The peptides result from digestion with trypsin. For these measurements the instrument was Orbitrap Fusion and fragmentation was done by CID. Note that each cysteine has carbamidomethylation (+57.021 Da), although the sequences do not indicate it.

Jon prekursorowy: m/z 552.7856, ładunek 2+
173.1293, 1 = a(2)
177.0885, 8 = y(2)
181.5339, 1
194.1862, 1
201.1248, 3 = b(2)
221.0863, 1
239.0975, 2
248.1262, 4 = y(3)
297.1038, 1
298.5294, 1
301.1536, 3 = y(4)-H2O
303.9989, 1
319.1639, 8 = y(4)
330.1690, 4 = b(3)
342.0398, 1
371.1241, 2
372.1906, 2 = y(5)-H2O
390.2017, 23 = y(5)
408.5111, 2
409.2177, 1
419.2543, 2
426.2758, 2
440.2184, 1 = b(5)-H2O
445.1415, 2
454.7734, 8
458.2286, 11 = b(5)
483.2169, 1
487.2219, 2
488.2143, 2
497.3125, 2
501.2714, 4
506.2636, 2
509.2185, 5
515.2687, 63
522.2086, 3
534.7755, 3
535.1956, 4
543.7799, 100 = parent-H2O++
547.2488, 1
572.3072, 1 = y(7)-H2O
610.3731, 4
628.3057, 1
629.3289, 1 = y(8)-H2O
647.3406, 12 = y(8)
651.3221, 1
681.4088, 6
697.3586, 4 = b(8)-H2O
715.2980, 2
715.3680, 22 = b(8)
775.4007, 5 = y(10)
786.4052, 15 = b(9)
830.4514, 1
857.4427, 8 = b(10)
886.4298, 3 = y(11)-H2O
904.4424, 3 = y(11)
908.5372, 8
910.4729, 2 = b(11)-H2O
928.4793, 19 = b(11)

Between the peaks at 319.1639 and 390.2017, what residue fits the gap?
Delta = 71.0378; match: alanine (A) (residue mass 71.0371).

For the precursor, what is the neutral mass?
It comes to 1103.557 Da, via (m/z − 1.00728) × 2.

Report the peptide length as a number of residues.
The peptide has 13 residues.

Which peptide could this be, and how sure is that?
1. TVEGAGSIAAATG (99%)

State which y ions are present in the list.
y2, y3, y4, y5, y8, y10 and y11.

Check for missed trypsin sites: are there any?
No missed sites.